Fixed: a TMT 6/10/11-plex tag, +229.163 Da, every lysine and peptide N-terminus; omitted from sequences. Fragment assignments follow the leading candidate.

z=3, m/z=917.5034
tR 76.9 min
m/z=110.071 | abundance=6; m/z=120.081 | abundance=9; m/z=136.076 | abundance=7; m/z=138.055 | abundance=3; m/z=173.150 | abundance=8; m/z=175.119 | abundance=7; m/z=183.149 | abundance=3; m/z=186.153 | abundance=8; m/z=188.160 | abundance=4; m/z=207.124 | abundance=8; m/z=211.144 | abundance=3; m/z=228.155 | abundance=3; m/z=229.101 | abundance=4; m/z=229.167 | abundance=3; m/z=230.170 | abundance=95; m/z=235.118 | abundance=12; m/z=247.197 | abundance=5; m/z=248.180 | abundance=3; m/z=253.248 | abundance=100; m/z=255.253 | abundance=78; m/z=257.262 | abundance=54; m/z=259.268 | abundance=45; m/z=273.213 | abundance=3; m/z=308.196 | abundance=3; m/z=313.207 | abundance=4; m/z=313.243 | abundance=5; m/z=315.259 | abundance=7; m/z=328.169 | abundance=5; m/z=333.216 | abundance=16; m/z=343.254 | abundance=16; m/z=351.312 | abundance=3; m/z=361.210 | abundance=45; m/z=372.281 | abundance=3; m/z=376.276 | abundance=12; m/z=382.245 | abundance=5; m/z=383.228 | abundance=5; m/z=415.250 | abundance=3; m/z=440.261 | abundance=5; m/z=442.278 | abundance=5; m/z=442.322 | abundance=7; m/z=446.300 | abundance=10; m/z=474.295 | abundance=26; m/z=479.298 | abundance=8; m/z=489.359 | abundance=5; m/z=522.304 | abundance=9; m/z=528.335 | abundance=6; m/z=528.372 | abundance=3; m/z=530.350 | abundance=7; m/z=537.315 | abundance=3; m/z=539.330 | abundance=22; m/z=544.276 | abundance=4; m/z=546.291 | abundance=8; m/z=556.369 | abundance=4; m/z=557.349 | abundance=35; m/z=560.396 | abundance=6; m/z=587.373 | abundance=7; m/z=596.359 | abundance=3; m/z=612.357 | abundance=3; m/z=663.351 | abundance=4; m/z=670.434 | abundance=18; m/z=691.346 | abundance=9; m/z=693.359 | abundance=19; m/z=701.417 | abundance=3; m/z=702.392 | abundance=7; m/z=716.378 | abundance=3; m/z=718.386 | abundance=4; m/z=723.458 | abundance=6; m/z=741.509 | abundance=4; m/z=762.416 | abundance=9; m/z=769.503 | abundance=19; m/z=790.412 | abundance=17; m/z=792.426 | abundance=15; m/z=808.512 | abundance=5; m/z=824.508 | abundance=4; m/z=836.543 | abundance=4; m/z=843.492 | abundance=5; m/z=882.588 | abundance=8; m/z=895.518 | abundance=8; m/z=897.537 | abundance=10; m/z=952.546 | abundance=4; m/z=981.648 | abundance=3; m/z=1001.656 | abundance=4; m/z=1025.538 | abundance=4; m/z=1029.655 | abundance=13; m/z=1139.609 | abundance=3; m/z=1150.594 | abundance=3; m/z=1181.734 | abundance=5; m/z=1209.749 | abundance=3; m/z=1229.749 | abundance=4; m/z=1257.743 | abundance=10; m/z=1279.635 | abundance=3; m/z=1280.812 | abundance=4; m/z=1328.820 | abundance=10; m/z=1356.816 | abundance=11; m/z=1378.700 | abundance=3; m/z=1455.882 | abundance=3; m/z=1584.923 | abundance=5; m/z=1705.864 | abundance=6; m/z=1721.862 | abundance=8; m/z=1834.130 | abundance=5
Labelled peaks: 120.08 = imm(F), 136.08 = imm(Y), 175.12 = y1, 230.17 = tag ion, 308.20 = internal-PPL, 328.17 = internal-PMV, 333.22 = a1, 361.21 = b1, 442.28 = y4, 446.30 = a2, 474.30 = b2, 522.30 = y5-NH3, 539.33 = y5, 556.37 = internal-PTK, 702.39 = y6, 843.49 = b11++, 1001.66 = a5, 1029.66 = b5, 1229.75 = a7, 1257.74 = b7, 1328.82 = a8, 1356.82 = b8, 1455.88 = b9, 1584.92 = b10, 1721.86 = y15
Plausible peptides:
* MIPTKPMVVETFSEYPPLGR [99%]
PTMs: only the fixed ones; Chemical formula: C121[13C]8H206N26[15N]2O33S2; Monoisotopic mass: 2749.4953 Da; Precursor error: -2.5 ppm; Bonds covered: 12 of 19; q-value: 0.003

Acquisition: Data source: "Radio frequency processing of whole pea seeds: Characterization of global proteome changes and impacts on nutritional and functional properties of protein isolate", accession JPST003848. Sample species: Lathyrus oleraceus subsp. oleraceus. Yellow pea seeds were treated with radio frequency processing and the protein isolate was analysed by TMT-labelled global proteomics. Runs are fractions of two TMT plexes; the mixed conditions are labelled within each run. Experimental condition: material: seed protein isolate. The digesting enzyme was trypsin. Measurements were performed with Q Exactive as the instrument.